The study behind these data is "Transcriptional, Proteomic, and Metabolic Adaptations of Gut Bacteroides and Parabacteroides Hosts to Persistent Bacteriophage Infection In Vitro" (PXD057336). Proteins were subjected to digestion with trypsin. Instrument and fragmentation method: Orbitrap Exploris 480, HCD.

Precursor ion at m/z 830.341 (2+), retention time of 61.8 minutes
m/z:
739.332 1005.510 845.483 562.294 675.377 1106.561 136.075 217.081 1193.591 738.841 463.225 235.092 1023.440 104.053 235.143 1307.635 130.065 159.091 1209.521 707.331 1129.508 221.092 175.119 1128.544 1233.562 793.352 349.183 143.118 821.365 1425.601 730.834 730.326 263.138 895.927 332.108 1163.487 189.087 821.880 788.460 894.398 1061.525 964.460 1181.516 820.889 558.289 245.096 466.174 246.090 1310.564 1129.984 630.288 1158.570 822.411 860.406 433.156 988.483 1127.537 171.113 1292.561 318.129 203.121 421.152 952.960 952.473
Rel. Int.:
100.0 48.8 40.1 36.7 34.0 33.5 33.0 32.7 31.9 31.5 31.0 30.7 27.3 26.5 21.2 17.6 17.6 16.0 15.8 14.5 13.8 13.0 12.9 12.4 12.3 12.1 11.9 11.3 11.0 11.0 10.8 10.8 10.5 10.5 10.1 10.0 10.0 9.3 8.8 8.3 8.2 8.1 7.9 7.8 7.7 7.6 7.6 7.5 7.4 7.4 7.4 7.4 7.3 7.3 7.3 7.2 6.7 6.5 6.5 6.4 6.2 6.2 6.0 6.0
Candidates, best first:
1. YVETHYTEWTDTD - 99%
Modifications: none; Molecular formula: C74H98N16O28; Calculated mass: 1658.6736 Da; Bonds covered: 8 of 12; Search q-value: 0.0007; Order not fixed by the main ion series: Y1-V2, E3-H5, T12-D13
Fragment matches: 136.075 [imm Y], 159.091 [imm W], 217.081 [y2-H2O], 235.092 [y2], 235.143 [a2], 263.138 [b2], 318.129 [internal-TDT], 332.108 [y3-H2O], 433.156 [y4-H2O], 630.288 [b5], 793.352 [b6], 894.398 [b7], 1023.440 [b8], 1209.521 [b9], 1292.561 [b10-H2O], 1310.564 [b10], 1425.601 [b11]